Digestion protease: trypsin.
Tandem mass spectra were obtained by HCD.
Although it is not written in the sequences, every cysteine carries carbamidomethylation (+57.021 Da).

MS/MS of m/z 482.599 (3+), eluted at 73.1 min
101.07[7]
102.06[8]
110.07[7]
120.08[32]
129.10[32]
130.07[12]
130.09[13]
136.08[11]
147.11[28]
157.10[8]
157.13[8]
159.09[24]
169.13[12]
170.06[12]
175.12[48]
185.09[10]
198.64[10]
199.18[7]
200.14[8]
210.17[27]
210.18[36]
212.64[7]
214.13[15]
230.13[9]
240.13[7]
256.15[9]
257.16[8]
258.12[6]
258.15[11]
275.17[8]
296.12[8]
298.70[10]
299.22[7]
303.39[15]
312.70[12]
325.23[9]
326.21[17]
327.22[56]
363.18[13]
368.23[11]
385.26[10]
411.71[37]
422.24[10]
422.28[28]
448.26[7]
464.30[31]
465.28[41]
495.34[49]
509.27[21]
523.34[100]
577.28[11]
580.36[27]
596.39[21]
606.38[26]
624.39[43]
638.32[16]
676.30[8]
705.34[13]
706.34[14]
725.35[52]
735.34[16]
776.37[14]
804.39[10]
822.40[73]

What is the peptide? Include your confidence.
GRIPVTPSESFQK
How sure: very high, 99%

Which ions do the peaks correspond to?
b5: 523.34
y7: 822.40
b3: 327.22
y6: 725.35
a5: 495.34
b6: 624.39
y7^2: 411.71
y1-H2O: 129.10
imm F: 120.08
y1: 147.11
b6-H2O: 606.38
y4: 509.27
a6: 596.39
y5: 638.32
b2: 214.13
y1-NH3: 130.09
b6^2: 312.70
y2-NH3: 258.15
y3: 422.24
internal-PS: 185.09
y7-H2O: 804.39
y2-H2O: 257.16
y2: 275.17
internal-PSESFQ: 676.30
internal-PS-CO: 157.10
imm E: 102.06
imm Q: 101.07
a3: 299.22
b4^2: 212.64

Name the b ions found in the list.
b2, b3, b4, b5 and b6.

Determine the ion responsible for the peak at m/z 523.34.
m/z 523.34 is due to b5, that is, the first 5 residues (GRIPV), charge 1+.

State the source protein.
Glutamate dehydrogenase, mitochondrial (Gdh, P54385), residues 488 to 500.